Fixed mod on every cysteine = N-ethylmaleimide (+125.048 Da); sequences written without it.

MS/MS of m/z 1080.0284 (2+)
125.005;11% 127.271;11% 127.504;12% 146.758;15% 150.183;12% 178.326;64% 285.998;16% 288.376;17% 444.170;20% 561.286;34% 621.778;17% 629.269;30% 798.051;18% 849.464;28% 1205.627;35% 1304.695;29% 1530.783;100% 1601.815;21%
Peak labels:
849.464 y8+
1205.627 y12+
1304.695 y13+
1530.783 y15+
1601.815 y16+
629.269 b6+
Candidates, best first:
- NPAQM[+15.9949]APEVGAEVSLFGGNVR (prob. 90%)
Modifications: oxidation on M5
Elemental formula: C92H147N27O31S
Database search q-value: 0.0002
Observed mass: 2158.042 Da
Order taken from the database: N1-M5, P7-E8, G10-V13, S14-R21

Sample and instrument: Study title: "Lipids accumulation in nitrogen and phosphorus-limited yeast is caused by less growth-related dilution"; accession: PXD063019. Species listed for the study: Yarrowia lipolytica and Rhodotorula toruloides. Recorded for this sample: strain: IFO0880; material: cells; method: label-free data-dependent acquisition, Orbitrap Fusion Lumos. Peptides were produced with trypsin as the protease. The spectra were recorded with HCD fragmentation.